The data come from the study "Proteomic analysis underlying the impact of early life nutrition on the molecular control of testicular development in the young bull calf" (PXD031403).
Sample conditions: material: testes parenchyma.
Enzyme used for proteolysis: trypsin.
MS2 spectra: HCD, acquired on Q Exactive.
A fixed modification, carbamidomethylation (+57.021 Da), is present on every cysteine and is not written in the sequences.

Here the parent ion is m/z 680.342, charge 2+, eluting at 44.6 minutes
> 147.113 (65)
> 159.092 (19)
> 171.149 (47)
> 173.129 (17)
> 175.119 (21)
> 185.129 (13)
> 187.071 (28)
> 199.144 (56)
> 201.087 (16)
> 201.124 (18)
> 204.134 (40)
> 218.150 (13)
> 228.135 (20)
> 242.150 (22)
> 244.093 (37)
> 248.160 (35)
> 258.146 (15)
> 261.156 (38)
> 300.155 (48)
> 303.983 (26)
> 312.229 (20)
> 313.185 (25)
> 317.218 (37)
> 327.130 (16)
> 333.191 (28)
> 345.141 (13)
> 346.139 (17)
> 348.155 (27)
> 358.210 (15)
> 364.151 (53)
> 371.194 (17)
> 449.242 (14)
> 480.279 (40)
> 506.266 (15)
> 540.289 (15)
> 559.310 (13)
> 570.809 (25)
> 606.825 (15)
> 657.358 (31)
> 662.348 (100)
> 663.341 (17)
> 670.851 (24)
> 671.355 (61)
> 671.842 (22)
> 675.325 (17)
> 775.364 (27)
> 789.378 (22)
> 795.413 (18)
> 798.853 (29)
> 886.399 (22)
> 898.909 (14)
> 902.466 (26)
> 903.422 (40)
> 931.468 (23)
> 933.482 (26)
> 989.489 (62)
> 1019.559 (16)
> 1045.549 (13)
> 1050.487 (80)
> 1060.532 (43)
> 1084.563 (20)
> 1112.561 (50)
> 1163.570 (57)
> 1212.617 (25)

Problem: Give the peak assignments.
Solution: 147.113 = y1; 187.071 = b2; 204.134 = y2; 300.155 = b3; 358.210 = y4; 371.194 = b4; 675.325 = y7; 789.378 = y8; 902.466 = y9; 989.489 = y10; 1060.532 = y11

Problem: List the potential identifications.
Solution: {"DALASLNSETGPGK": 0.99}

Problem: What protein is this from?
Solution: Rho GTPase activating protein 25 (ARHGAP25, F6R1C7), residues 550 to 563.

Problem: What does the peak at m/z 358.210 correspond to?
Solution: m/z 358.210 is labelled y4, which refers to the last 4 residues (GPGK), charge 1+.

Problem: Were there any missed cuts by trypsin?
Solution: No missed cleavages.

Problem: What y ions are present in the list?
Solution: y1, y2, y4, y7, y8, y9, y10 and y11.